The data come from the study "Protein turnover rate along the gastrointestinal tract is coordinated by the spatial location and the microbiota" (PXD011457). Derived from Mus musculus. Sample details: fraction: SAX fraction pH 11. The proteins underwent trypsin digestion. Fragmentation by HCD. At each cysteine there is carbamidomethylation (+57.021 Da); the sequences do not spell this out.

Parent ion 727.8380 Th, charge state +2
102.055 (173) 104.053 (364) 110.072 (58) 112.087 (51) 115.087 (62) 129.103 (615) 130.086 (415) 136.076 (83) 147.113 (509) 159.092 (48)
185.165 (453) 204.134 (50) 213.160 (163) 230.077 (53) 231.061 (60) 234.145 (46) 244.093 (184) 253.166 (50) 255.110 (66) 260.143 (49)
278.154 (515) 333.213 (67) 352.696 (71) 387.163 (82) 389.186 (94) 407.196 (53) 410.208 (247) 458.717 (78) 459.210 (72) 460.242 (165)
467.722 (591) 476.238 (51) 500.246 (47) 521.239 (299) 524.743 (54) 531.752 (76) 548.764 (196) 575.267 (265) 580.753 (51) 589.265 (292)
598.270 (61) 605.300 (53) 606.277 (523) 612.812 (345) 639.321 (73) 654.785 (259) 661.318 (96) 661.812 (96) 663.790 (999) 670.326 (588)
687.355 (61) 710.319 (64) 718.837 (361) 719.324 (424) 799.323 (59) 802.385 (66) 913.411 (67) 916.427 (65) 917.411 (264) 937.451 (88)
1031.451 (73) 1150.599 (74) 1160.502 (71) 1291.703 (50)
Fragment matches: 102.055 -> imm(E), 104.053 -> imm(M), 112.087 -> imm(R-NH3), 129.103 -> y1-H2O, 130.086 -> y1-NH3, 136.076 -> imm(Y), 147.113 -> y1, 230.077 -> int. DN, 231.061 -> b2, 244.093 -> int. NE, 260.143 -> y2-H2O, 278.154 -> y2, 387.163 -> b3, 389.186 -> y3-H2O, 407.196 -> y3, 410.208 -> b6^2+, 458.717 -> b7-H2O^2+, 459.210 -> b7-NH3^2+, 467.722 -> b7^2+, 500.246 -> b4, 521.239 -> y4, 524.743 -> b8^2+, 580.753 -> b9-NH3^2+, 589.265 -> b9^2+, 612.812 -> y9^2+, 639.321 -> b5-NH3, 654.785 -> b10^2+, 661.318 -> y10-H2O^2+, 661.812 -> y10-NH3^2+, 670.326 -> y10^2+, 718.837 -> precursor-H2O^2+, 719.324 -> precursor-NH3^2+, 799.323 -> y6, 802.385 -> b6-NH3, 916.427 -> b7-H2O, 917.411 -> b7-NH3, 1031.451 -> b8-NH3, 1160.502 -> b9-NH3
ID: DDRIRYDNEMK (0.99)
Modifications: none
Chemical formula: C59H95N19O22S
Calculated monoisotopic mass: 1453.6620 Da
Precursor mass error: -0.4 ppm
Matched intensity: 67%
Bond coverage: 10 of 10
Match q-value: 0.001
Protein: Transcription factor A, mitochondrial (Tfam, P40630)
Taxon: Mus musculus
Neutral mass: 1453.661 Da